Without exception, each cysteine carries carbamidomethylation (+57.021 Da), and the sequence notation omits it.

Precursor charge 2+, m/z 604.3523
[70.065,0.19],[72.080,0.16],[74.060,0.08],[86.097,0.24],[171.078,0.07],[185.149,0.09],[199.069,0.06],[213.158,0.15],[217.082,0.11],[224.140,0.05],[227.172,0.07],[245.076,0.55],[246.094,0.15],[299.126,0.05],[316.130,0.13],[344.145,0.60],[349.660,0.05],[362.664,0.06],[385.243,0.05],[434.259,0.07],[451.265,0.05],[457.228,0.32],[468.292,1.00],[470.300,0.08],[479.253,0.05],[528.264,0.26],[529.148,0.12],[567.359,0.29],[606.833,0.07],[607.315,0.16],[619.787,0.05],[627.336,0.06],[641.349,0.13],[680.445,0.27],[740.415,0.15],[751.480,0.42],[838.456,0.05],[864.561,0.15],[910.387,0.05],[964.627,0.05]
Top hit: DEVIALVPPVR, probability 99%
Calculated mass: 1206.6972 Da
Precursor mass error: -5.9 ppm
Intensity explained: 74%
Backbone bonds with an ion: 6 of 10
Source protein: Large ribosomal subunit assembly factor BipA (typA, A0ABR6V296)
Residues: 552-562
Organism: Pseudomonas taiwanensis
Observed mass: 1206.690 Da
Stretches of unproven order: D1-E2, P8-R11
Interpreted peaks: 70.065: immonium P, 72.080: immonium V, 86.097: immonium L/I, 213.158: int VI, 217.082: a2, 245.076: b2, 344.145: b3, 451.265: y4-17, 457.228: b4, 468.292: y4, 528.264: b5, 567.359: y5, 641.349: b6, 680.445: y6, 740.415: b7, 751.480: y7, 864.561: y8

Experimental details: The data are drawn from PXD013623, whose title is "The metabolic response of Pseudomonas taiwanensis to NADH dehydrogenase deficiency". Taxon: Pseudomonas taiwanensis. Enzyme: trypsin. MS used: 6550 iFunnel Q-TOF LC/MS.